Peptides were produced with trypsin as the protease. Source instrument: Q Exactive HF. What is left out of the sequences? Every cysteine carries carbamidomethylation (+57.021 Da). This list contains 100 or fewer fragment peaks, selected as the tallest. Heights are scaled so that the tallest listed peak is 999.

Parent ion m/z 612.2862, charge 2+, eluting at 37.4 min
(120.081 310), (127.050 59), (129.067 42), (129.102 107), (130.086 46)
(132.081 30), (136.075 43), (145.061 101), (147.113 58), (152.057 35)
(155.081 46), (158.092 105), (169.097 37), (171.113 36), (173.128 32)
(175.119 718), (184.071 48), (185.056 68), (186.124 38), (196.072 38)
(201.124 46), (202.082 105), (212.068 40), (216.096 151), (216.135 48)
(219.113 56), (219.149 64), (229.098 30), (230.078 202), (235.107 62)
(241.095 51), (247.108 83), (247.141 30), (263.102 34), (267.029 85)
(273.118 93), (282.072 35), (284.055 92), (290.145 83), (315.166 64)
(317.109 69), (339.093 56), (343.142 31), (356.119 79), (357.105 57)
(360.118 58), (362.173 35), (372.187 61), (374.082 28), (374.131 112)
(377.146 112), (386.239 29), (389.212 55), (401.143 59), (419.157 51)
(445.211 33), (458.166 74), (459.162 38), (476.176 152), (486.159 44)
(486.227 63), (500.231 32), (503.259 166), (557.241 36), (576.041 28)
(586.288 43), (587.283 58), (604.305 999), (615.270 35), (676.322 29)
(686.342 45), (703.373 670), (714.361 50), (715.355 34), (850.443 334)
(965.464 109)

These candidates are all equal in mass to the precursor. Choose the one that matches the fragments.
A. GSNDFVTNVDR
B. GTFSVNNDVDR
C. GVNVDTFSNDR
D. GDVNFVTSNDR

It is A, GSNDFVTNVDR.

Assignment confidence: very high, 99%
Assigned peaks:
  604.305 y5
  175.119 y1
  703.373 y6
  850.443 y7
  120.081 Imm-F
  230.078 int. ND
  503.259 y4
  216.096 int. TN
  374.131 b4
  377.146 int. NDF
  965.464 y8
  202.082 int. SN
  158.092 y1-NH3
  145.061 b2
  273.118 y2-NH3
  290.145 y2
  356.119 b4-H2O
  317.109 int. SND
  315.166 int. VTN
  486.227 y4-NH3
  235.107 int. DF-CO
  372.187 y3-NH3
  127.050 b2-H2O
  587.283 y5-NH3
  357.105 b4-NH3
  389.212 y3
  241.095 b3-H2O
  184.071 int. SN-H2O
  201.124 int. VT
  686.342 y6-NH3
  586.288 y5-H2O
  362.173 int. DFV
  263.102 int. DF
  173.128 int. VT-CO